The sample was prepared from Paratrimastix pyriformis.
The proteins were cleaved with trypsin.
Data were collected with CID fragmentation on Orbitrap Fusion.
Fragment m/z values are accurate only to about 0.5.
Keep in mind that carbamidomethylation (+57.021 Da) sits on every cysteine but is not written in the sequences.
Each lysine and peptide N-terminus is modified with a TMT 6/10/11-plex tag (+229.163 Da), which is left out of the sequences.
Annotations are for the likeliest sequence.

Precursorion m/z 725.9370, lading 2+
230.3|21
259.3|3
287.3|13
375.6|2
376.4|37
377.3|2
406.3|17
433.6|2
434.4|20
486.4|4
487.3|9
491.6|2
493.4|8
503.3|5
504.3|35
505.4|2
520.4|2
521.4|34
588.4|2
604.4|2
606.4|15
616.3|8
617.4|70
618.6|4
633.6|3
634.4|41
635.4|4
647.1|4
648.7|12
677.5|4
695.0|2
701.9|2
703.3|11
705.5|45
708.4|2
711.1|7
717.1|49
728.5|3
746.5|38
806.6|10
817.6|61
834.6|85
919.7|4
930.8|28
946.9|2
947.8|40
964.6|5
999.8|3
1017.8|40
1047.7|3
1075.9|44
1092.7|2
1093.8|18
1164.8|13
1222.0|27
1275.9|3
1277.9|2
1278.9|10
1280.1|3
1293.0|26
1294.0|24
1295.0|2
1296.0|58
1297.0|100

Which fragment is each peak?
376.4 -> y1; 504.3 -> y2; 617.4 -> y3; 746.5 -> y4; 817.6 -> y5; 930.8 -> y6; 1017.8 -> y7; 1164.8 -> y8; 287.3 -> b1; 434.4 -> b2; 521.4 -> b3; 634.4 -> b4; 705.5 -> b5; 834.6 -> b6; 947.8 -> b7; 1075.9 -> b8; 486.4 -> y2-H2O; 487.3 -> y2-NH3; 728.5 -> y4-H2O; 999.8 -> y7-H2O; 503.3 -> b3-H2O; 616.3 -> b4-H2O; 259.3 -> a1; 406.3 -> a2; 493.4 -> a3; 606.4 -> a4; 677.5 -> a5; 806.6 -> a6; 919.7 -> a7; 1047.7 -> a8; 717.1 -> parent-H2O++; 377.3 -> y1 iso1; 505.4 -> y2 iso1; 618.6 -> y3 iso1; 635.4 -> b4 iso1

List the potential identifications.
GFSLAELQK 0.99

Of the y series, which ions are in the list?
y1, y2, y3, y4, y5, y6, y7 and y8.